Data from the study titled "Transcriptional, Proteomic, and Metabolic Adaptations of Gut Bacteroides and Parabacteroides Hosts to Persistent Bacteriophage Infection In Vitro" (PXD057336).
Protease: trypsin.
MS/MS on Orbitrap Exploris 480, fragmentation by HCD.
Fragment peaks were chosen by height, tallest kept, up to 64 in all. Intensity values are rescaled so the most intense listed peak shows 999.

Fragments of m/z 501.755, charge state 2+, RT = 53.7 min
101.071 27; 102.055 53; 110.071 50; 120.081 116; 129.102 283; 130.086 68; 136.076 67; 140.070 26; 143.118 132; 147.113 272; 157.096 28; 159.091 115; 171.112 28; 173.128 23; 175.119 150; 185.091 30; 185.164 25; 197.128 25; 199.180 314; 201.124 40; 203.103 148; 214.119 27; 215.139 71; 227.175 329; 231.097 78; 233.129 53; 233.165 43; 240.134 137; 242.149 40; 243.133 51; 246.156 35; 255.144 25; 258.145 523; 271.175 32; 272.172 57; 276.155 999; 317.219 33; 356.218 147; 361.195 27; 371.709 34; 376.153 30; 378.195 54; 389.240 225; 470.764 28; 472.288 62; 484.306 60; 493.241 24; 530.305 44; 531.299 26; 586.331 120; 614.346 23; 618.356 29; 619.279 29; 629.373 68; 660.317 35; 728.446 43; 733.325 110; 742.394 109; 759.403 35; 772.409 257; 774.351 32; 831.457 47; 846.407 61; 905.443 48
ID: TEWNSLPR
How sure: 0.99
Modifications: none; Monoisotopic mass: 1001.4930 Da; Share of listed intensity explained: 18%; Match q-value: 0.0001; Precursor neutral mass: 1001.495 Da; Order not shown by the fragments: T1-E2, S5-L6
Marked peaks:
102.055: imm(E)
159.091: imm(W)
175.119: y1
203.103: a2
231.097: b2
255.144: y2-NH3
272.172: y2
378.195: y6-NH3(2+)
472.288: y4
493.241: precursor-NH3(2+)
586.331: y5
772.409: y6